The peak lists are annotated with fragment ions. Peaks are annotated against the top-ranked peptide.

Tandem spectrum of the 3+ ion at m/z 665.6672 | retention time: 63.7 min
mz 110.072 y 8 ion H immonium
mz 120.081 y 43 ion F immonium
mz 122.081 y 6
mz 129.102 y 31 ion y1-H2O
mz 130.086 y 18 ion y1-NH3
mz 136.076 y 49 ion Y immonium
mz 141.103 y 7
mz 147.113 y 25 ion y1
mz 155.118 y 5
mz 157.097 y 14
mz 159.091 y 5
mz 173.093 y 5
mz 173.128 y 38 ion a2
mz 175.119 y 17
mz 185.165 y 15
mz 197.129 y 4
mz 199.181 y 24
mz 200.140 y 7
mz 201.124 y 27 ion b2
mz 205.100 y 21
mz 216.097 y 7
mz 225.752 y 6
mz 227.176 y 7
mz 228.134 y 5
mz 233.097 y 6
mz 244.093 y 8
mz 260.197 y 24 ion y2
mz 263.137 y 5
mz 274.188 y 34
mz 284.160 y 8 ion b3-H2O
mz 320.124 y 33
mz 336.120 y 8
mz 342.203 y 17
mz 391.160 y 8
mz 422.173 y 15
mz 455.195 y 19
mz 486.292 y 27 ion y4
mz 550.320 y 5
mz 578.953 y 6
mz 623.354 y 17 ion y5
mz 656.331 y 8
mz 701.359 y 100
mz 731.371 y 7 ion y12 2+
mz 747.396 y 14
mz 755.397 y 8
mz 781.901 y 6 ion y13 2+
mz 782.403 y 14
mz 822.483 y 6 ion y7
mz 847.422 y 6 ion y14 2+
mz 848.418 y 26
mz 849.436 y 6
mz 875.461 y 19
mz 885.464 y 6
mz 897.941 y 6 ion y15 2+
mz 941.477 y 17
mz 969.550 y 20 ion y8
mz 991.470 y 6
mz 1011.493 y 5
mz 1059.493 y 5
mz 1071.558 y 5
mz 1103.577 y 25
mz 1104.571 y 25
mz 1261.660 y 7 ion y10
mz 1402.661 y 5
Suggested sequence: LSTMTAEEYFAKHPELK
Assignment confidence: 99%
Chemical formula: C90H139N21O28S
Calculated mass: 1993.9819 Da
Error: -1.1 ppm
Intensity explained: 38%
Protein: ATP synthase subunit d, mitochondrial (LOC101248453, A0A3Q7J0T5)
Residues: 138-154
Measured neutral mass: 1993.980 Da

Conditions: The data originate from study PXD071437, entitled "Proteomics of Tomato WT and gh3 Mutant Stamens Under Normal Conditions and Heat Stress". The sample under study is from Solanum lycopersicum. Conditions of this sample: strain: Micro-Tom; material: stamens from 10 mm floral buds. Digestion was done with trypsin. Note that the instrument was Q Exactive.